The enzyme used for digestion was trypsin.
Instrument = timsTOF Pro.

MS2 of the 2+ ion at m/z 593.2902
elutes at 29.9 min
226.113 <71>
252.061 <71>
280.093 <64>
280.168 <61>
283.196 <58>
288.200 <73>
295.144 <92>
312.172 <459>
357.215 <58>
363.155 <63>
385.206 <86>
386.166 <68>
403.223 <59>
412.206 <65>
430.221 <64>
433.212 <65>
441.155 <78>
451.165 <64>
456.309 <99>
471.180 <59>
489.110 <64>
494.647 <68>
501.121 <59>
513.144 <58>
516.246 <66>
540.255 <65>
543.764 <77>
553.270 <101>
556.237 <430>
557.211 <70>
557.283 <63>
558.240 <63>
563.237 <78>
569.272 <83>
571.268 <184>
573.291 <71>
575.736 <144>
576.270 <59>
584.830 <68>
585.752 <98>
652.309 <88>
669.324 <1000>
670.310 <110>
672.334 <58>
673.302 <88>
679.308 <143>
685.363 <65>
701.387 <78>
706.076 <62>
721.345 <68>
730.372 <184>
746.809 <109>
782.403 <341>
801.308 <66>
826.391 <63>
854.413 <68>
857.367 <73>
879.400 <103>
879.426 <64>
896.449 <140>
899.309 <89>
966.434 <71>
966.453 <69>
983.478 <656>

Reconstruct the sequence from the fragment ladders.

Given a precursor m/z of 593.2902 and a charge of 2+, the neutral mass equals 1184.566 Da.

y series (read from the C-terminus; start 19.018, water plus a proton):
y2 312.172: +293.154 = maybe H + R; order not shown
y4 556.237: +244.065 = maybe D + E; order not shown
y5 669.324: +113.087 = L/I
y6 782.403: +113.079 = L/I
y7 896.449: +114.046 = N
y8 983.478: +87.029 = S
Last y ion to whole peptide (MH+): 202.10 = maybe A + M, or T + T; order not shown

Result: (202.10 Da)SNLL(244.065 Da)(293.154 Da), incomplete where a mass is shown. Mass does not tell L from I, so L stands for either.

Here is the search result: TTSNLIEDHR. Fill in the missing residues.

- TT: calculated 202.095, observed 202.10
- ED: calculated 244.070, observed 244.065
- HR: calculated 293.160, observed 293.154
The peptide's calculated mass is 1184.579 Da.

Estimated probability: 99%
Peaks accounted for: y5 669.324 | y8 983.478 | y2 312.172 | y4 556.237 | y6 782.403 | y7 896.449 | y2-NH3 295.144 | y5-NH3 652.309 | b8-NH3 857.367 | y8-NH3 966.453 | b4-H2O 386.166 | y7-NH3 879.426